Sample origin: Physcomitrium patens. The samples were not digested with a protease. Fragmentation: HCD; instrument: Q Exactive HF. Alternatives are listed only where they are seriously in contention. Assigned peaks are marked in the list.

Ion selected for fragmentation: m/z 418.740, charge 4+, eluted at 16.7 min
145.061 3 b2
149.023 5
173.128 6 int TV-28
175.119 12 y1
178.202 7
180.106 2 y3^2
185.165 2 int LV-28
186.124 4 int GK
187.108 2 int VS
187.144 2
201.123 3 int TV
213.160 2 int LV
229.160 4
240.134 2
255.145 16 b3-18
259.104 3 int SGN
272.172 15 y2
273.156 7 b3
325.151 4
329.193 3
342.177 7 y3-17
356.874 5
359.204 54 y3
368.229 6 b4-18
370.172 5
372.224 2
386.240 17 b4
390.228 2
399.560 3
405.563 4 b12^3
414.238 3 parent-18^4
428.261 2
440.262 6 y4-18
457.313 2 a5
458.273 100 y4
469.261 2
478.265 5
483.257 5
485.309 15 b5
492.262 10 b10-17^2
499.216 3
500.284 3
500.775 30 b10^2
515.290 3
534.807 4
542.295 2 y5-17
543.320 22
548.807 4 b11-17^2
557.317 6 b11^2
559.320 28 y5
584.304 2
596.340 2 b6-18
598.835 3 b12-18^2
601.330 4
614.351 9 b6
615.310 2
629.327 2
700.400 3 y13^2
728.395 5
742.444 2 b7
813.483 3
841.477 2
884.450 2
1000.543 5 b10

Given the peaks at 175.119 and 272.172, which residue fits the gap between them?
Spacing 97.053 -> proline (P), residue mass 97.053.

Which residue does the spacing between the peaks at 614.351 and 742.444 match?
Subtraction gives 128.093, which matches the residue mass of lysine (K) (128.095).

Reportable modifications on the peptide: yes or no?
No modification to report.

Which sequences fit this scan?
#1 SGKLVEKSGNITVSPR: 0.99

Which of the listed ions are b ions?
b2, b3, b4, b5, b6, b7, b10, b11 and b12.

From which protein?
Photosystem I reaction center subunit III (LOC112274119, A0A2K1IR80), residues 231 to 246.